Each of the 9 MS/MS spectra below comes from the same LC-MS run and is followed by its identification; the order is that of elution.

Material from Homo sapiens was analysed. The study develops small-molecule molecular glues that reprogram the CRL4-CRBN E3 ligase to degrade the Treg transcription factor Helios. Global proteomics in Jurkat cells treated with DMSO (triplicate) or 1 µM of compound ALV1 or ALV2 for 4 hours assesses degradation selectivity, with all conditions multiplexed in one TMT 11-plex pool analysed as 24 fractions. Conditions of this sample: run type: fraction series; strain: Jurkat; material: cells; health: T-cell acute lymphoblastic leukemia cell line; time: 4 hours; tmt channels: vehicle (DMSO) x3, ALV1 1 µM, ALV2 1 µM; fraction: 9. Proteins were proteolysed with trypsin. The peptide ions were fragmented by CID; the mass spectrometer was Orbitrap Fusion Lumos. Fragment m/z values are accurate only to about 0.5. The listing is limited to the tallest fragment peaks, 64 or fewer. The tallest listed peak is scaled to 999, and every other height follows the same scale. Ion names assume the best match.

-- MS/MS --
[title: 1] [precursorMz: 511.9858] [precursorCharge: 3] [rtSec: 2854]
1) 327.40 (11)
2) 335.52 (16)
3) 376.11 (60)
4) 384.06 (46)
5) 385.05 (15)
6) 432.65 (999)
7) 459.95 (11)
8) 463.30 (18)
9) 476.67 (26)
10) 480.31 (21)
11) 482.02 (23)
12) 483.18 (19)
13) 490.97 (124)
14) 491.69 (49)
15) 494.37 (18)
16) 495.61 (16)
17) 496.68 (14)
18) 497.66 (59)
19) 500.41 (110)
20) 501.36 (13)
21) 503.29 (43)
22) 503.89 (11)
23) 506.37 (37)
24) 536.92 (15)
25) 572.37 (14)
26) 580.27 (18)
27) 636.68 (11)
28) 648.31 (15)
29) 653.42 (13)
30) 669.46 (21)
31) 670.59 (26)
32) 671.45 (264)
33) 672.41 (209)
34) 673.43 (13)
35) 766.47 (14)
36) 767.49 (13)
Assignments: 669.46 (y(4)); 384.06 (y(5)^2); 432.65 (y(6)^2); 671.45 (b(5)); 482.02 (b(8)^2)
Possible sequences:
1. (tmt)-AAPTTPPPPVK(tmt) 0.99
Modifications: a TMT 6/10/11-plex tag on the N-terminus and a TMT 6/10/11-plex tag on K11; Calculated monoisotopic mass: 1532.9332 Da; Intensity explained: 56%; Measured neutral mass: 1532.936 Da

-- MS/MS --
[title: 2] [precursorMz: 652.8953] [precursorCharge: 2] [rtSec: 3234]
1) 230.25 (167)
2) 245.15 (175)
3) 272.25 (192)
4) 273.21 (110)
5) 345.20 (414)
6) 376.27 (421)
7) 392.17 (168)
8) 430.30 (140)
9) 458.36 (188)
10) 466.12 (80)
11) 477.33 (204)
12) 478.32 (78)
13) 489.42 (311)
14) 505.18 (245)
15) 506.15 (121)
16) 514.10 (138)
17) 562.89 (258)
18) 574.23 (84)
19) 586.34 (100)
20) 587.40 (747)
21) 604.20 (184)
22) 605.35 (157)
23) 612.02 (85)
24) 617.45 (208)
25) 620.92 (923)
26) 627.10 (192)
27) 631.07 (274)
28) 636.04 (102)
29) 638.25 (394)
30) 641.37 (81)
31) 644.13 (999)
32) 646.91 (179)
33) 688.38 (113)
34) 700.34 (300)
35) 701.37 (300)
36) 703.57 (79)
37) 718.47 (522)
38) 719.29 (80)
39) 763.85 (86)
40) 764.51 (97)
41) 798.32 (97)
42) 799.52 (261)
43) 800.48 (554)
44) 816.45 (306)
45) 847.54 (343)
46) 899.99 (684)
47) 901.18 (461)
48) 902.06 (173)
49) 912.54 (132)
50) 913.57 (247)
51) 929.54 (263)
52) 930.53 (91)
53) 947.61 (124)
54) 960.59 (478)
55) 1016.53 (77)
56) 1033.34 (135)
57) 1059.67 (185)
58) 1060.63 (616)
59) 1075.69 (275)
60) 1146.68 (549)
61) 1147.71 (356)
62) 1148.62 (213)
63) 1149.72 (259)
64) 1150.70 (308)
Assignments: 376.27 (y(1)); 489.42 (y(2)); 617.45 (y(3)); 718.47 (y(4)); 847.54 (y(5)); 960.59 (y(6)); 345.20 (b(1)); 458.36 (b(2)); 587.40 (b(3)); 688.38 (b(4)); 816.45 (b(5)); 929.54 (b(6)); 799.52 (b(5)-NH3); 912.54 (b(6)-NH3); 430.30 (a(2)); 644.13 (precursor-H2O^2); 719.29 (y(4) 13C); 930.53 (b(6) 13C)
Possible sequences:
1. (tmt)-DLETQLK(tmt) 0.99
Modifications: a TMT 6/10/11-plex tag on the N-terminus and a TMT 6/10/11-plex tag on K7; Calculated monoisotopic mass: 1303.7753 Da; Intensity explained: 36%; Measured neutral mass: 1303.776 Da

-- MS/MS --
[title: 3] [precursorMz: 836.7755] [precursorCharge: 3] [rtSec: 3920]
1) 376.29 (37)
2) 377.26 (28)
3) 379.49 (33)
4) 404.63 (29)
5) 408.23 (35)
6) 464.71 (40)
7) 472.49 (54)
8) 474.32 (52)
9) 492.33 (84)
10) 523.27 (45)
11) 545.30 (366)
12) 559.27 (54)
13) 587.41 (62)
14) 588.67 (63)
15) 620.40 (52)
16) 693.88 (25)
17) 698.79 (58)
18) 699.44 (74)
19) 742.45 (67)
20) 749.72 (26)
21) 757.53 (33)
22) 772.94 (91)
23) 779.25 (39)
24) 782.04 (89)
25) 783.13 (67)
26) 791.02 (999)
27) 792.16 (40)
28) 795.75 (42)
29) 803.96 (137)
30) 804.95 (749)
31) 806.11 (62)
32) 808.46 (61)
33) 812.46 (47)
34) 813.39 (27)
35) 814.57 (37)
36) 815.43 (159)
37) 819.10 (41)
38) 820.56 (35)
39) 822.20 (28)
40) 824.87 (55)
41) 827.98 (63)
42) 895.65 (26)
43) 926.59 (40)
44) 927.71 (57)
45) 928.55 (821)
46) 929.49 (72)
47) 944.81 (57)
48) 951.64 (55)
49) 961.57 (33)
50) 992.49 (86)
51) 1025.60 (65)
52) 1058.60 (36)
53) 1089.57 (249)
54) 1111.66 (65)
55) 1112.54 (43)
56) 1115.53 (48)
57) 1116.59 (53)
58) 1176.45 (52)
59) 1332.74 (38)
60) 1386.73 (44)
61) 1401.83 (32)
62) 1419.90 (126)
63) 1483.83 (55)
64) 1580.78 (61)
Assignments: 523.27 (y(4)); 808.46 (y(7)); 992.49 (y(9)); 1089.57 (y(10)); 545.30 (y(10)^2); 1386.73 (y(13)); 1483.83 (y(14)); 742.45 (y(14)^2); 1580.78 (y(15)); 791.02 (y(15)^2); 559.27 (b(3)); 815.43 (b(5)); 928.55 (b(6)); 1025.60 (b(7)); 1332.74 (b(10)); 1419.90 (b(11)); 782.04 (y(15)-H2O^2); 1401.83 (b(11)-H2O); 929.49 (b(6) 13C)
Possible sequences:
1. (tmt)-AEEQQLPPPLSPPSPSTPNHR 0.99
Modifications: a TMT 6/10/11-plex tag on the N-terminus; Calculated monoisotopic mass: 2507.2971 Da; Intensity explained: 55%; Measured neutral mass: 2507.305 Da

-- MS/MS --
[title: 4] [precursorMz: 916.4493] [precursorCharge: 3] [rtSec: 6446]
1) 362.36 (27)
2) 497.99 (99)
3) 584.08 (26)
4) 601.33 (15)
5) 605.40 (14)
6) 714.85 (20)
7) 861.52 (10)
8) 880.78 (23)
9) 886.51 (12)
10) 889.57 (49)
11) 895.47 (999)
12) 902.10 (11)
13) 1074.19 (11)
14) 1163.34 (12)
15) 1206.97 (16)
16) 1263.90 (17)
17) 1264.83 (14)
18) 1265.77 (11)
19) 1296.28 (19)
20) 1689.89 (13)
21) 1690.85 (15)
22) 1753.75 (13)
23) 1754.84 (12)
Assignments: 362.36 (y(6)^2); 497.99 (y(9)^2); 584.08 (y(11)^2); 601.33 (b(3)); 861.52 (b(5)); 1753.75 (b(13)); 1754.84 (b(13) 13C)
Possible sequences:
1. (tmt)-ELELM(ox)FGC(cam)QVEGDAAETPPRPR 0.90
Modifications: a TMT 6/10/11-plex tag on the N-terminus, oxidation on M5 and carbamidomethylation on C8; Calculated monoisotopic mass: 2746.3257 Da; Intensity explained: 14%; Measured neutral mass: 2746.326 Da

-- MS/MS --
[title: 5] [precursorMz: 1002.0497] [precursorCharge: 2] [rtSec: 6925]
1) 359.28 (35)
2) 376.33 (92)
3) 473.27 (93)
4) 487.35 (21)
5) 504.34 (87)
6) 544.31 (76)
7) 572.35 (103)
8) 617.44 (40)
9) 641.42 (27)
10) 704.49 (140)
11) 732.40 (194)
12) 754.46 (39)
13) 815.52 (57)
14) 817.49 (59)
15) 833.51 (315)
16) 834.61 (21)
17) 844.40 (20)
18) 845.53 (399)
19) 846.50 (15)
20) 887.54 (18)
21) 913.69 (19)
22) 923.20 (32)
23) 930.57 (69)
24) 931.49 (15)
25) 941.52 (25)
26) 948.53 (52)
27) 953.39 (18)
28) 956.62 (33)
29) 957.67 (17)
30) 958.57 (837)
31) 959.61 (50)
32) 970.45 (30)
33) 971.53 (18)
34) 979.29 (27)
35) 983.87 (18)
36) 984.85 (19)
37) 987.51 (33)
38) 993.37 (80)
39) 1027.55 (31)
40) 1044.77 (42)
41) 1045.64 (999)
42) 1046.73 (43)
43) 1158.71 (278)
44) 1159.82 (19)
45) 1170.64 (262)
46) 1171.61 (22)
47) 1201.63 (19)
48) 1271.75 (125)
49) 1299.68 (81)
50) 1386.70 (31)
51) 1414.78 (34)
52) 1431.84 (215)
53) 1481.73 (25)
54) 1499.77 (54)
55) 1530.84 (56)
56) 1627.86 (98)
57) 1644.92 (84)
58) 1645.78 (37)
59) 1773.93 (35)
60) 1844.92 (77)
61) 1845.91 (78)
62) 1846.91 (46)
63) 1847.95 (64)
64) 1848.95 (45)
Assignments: 376.33 (y(1)); 504.34 (y(2)); 617.44 (y(3)); 704.49 (y(4)); 833.51 (y(5)); 948.53 (y(6)); 1045.64 (y(7)); 1158.71 (y(8)); 1271.75 (y(9)); 1431.84 (y(10)); 1530.84 (y(11)); 1644.92 (y(12)); 473.27 (b(2)); 572.35 (b(3)); 732.40 (b(4)); 845.53 (b(5)); 958.57 (b(6)); 1170.64 (b(8)); 1299.68 (b(9)); 1386.70 (b(10)); 1499.77 (b(11)); 1627.86 (b(12)); 487.35 (y(2)-NH3); 815.52 (y(5)-H2O); 1027.55 (y(7)-H2O); 1414.78 (y(10)-NH3); 941.52 (b(6)-NH3); 1481.73 (b(11)-H2O); 544.31 (a(3)); 817.49 (a(5)); 834.61 (y(5) 13C); 846.50 (b(5) 13C); 959.61 (b(6) 13C); 1046.73 (y(7) 13C); 1159.82 (y(8) 13C); 1171.61 (b(8) 13C); 1645.78 (y(12) 13C)
Possible sequences:
1. (tmt)-ENVC(cam)LLPDESIQK(tmt) 0.99
Modifications: a TMT 6/10/11-plex tag on the N-terminus, carbamidomethylation on C4 and a TMT 6/10/11-plex tag on K13; Calculated monoisotopic mass: 2002.0811 Da; Intensity explained: 84%; Measured neutral mass: 2002.085 Da

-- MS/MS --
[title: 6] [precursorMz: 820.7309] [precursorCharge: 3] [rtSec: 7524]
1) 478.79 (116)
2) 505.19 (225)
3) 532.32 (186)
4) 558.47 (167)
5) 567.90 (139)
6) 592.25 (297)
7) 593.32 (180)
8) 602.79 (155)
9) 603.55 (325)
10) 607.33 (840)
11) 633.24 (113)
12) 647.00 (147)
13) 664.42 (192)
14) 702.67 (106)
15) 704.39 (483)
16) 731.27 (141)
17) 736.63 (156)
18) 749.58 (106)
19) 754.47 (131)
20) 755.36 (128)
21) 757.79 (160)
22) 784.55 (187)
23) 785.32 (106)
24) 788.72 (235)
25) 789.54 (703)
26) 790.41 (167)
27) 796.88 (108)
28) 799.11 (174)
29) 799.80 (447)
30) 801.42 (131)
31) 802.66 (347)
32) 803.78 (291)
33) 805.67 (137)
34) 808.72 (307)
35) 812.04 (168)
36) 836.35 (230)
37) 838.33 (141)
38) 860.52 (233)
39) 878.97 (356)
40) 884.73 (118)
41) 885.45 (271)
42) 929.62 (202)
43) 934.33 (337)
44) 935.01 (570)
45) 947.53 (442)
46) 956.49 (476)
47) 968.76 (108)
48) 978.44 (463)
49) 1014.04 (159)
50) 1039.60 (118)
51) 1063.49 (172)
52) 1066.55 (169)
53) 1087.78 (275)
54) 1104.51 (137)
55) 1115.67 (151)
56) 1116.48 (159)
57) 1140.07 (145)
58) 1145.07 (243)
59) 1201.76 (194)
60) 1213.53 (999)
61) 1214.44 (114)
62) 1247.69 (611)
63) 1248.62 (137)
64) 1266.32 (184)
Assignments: 505.19 (y(4)); 633.24 (y(5)); 704.39 (y(6)); 956.49 (y(8)); 478.79 (y(8)^2); 1116.48 (y(9)); 1213.53 (y(10)); 607.33 (y(10)^2); 664.42 (y(11)^2); 836.35 (y(14)^2); 1066.55 (y(18)^2); 789.54 (b(5)); 860.52 (b(6)); 947.53 (b(7)); 1247.69 (b(9)); 878.97 (b(13)^2); 978.44 (b(15)^2); 1014.04 (b(16)^2); 1063.49 (b(17)^2); 790.41 (b(5) 13C); 1214.44 (y(10) 13C); 1248.62 (b(9) 13C)
Possible sequences:
1. (tmt)-VVVFDASWNPC(cam)HDAQAVC(cam)R 0.99
Modifications: a TMT 6/10/11-plex tag on the N-terminus, carbamidomethylation on C11 and carbamidomethylation on C18; Calculated monoisotopic mass: 2459.1677 Da; Intensity explained: 47%; Measured neutral mass: 2459.171 Da

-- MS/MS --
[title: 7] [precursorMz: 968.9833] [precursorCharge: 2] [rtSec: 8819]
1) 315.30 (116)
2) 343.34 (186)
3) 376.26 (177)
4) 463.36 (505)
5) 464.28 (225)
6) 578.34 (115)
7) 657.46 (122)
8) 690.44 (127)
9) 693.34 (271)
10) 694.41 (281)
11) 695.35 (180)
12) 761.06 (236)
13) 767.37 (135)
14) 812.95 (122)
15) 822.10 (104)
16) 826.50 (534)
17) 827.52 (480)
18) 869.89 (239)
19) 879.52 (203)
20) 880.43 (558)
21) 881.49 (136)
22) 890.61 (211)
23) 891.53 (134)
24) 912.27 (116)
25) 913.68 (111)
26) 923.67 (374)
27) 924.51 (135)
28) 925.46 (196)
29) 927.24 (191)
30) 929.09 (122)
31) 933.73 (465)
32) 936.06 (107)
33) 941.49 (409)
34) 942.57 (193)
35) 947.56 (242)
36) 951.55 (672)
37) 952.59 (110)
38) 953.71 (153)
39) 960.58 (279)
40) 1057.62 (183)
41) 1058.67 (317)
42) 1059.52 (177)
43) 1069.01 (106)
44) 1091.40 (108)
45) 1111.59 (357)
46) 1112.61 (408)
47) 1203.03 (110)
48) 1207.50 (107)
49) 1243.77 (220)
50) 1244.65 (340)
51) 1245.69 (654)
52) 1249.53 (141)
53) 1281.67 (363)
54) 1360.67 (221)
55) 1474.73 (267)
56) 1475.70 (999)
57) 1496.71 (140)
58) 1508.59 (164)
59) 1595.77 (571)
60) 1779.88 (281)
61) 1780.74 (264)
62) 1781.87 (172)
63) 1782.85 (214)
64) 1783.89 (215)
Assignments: 376.26 (y(1)); 463.36 (y(2)); 578.34 (y(3)); 826.50 (y(5)); 941.49 (y(6)); 343.34 (b(1)); 1111.59 (b(7)); 1474.73 (b(10)); 315.30 (a(1)); 942.57 (y(6) 13C)
Possible sequences:
1. (tmt)-ISMQC(cam)FDFTDSK(tmt) 0.99
Modifications: a TMT 6/10/11-plex tag on the N-terminus, carbamidomethylation on C5 and a TMT 6/10/11-plex tag on K12; Calculated monoisotopic mass: 1935.9476 Da; Intensity explained: 17%; Measured neutral mass: 1935.952 Da

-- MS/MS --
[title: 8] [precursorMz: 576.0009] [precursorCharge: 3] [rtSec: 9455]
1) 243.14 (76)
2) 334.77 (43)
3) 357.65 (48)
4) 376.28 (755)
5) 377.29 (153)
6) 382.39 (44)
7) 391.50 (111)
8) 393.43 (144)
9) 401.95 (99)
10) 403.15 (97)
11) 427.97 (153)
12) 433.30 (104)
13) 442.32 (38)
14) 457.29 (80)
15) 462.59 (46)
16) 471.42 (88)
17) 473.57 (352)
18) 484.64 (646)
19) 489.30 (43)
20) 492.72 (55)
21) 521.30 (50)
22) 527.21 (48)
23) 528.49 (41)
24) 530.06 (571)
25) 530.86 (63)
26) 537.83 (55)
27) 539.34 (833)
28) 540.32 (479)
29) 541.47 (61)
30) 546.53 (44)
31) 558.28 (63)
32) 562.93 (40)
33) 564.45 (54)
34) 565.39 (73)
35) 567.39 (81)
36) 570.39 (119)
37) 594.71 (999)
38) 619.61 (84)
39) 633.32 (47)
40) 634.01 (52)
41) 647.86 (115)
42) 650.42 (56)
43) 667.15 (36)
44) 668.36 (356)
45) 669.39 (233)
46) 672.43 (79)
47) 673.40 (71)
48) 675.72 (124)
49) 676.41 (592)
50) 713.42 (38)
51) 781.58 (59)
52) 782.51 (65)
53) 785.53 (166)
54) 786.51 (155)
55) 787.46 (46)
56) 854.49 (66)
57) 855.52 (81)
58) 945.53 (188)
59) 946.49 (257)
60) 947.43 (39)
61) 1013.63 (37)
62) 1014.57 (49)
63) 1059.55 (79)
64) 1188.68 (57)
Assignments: 376.28 (y(1)); 539.34 (y(2)); 668.36 (y(3)); 334.77 (y(3)^2); 781.58 (y(4)); 391.50 (y(4)^2); 471.42 (y(5)^2); 442.32 (b(2)); 672.43 (b(4)); 785.53 (b(5)); 393.43 (b(5)^2); 945.53 (b(6)); 473.57 (b(6)^2); 530.06 (b(7)^2); 594.71 (b(8)^2); 675.72 (b(9)^2); 650.42 (y(3)-H2O); 570.39 (precursor-H2O^3); 377.29 (y(1) 13C)
Possible sequences:
1. (tmt)-LVTELC(cam)LEYK(tmt) 0.99
Modifications: a TMT 6/10/11-plex tag on the N-terminus, carbamidomethylation on C6 and a TMT 6/10/11-plex tag on K10; Calculated monoisotopic mass: 1724.9788 Da; Intensity explained: 52%; Measured neutral mass: 1724.981 Da

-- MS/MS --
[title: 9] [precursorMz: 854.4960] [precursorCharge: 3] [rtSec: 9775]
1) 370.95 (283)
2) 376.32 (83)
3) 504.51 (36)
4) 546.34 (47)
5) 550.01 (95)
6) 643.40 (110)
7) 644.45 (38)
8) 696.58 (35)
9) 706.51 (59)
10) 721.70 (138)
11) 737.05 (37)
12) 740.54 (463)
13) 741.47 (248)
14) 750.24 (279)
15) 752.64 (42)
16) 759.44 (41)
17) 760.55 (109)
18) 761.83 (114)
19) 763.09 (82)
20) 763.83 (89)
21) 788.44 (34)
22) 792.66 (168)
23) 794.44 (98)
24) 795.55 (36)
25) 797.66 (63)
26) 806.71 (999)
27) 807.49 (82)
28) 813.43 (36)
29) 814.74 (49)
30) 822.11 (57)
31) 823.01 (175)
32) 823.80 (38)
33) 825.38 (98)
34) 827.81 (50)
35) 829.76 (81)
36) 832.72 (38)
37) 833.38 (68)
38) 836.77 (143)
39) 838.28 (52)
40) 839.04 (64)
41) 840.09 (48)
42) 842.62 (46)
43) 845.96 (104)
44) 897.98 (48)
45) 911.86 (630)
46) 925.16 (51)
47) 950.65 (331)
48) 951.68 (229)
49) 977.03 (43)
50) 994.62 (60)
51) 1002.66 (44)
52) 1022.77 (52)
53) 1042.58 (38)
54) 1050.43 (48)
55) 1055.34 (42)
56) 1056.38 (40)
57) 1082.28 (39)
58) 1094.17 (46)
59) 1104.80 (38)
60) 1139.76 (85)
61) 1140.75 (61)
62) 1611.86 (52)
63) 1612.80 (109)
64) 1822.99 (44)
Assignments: 376.32 (y(1)); 546.34 (y(3)); 643.40 (y(4)); 740.54 (y(5)); 370.95 (y(5)^2); 950.65 (y(7)); 550.01 (b(8)^2); 721.70 (b(11)^2); 750.24 (b(12)^2); 1611.86 (b(13)); 806.71 (b(13)^2); 911.86 (b(15)^2); 706.51 (b(4)-H2O); 845.96 (b(14)-H2O^2); 696.58 (a(4)); 644.45 (y(4) 13C); 741.47 (y(5) 13C); 951.68 (y(7) 13C)
Possible sequences:
1. (tmt)-QLRPDSGDTLEGLPLPPGLK(tmt) 0.90
Modifications: a TMT 6/10/11-plex tag on the N-terminus and a TMT 6/10/11-plex tag on K20; Calculated monoisotopic mass: 2560.4630 Da; Intensity explained: 59%; Measured neutral mass: 2560.466 Da